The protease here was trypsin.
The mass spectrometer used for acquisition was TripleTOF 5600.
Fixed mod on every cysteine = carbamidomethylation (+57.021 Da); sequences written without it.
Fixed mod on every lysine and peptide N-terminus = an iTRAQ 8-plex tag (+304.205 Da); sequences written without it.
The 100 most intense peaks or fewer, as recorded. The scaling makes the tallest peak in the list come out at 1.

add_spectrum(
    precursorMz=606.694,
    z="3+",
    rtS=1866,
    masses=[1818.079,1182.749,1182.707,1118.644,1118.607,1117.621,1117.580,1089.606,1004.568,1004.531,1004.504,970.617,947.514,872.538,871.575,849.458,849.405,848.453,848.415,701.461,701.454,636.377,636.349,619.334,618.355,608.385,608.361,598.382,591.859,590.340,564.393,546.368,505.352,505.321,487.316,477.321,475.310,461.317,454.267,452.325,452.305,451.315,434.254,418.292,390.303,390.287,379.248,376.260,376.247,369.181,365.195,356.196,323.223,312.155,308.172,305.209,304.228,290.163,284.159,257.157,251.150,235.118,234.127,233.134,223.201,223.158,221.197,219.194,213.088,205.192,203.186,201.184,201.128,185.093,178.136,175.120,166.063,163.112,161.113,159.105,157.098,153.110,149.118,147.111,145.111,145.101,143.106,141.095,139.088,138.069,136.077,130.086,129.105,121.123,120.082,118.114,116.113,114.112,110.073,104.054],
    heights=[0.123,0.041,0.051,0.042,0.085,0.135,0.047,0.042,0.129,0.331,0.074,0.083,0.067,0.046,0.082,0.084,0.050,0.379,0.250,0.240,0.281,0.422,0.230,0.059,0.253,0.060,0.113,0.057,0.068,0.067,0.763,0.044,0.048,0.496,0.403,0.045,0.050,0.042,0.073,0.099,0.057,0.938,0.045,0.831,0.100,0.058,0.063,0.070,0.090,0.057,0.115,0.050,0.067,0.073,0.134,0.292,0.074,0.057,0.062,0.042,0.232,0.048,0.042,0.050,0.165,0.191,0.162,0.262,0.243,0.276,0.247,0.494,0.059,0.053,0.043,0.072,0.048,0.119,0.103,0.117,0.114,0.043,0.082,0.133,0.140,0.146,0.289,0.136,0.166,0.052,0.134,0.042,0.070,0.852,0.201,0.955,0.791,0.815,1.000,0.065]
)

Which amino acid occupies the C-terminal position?
Lysine (K)

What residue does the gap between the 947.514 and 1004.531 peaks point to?
Delta = 57.017; match: glycine (G) (residue mass 57.021).

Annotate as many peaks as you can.
Imm-H at 110.073; reporter ion at 118.114; y1 at 451.315; b1 at 418.292; reporter ion at 114.112; reporter ion at 116.113; y2 at 564.393; b2 at 505.321; b3 at 636.377; b2-H2O at 487.316; b5 at 848.453; b7 at 1004.531; tag ion at 305.209; b3-H2O at 618.355; PD internal at 213.088; y3 at 701.461; LH internal at 251.150; b8 at 1117.621; GLH internal at 308.172; a1 at 390.303; b5 M+1 at 849.458; y6 at 970.617; y5 at 871.575; PDV internal at 312.155; y8++ at 591.859; b6 at 947.514; Imm-M at 104.054; a3 at 608.385; y8 at 1182.707; a2 at 477.321

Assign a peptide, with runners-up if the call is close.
{"ISMPDVGLHLK": "99%"}

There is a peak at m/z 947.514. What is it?
That's b6 at m/z 947.514, in other words the first 6 residues (ISMPDV), charge 1+.

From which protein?
AHNAK nucleoprotein (AHNAK, A0ABI8ARF9), residues 1372 to 1382.

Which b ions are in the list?
b1, b2, b3, b5, b6, b7 and b8.

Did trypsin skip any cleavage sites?
No.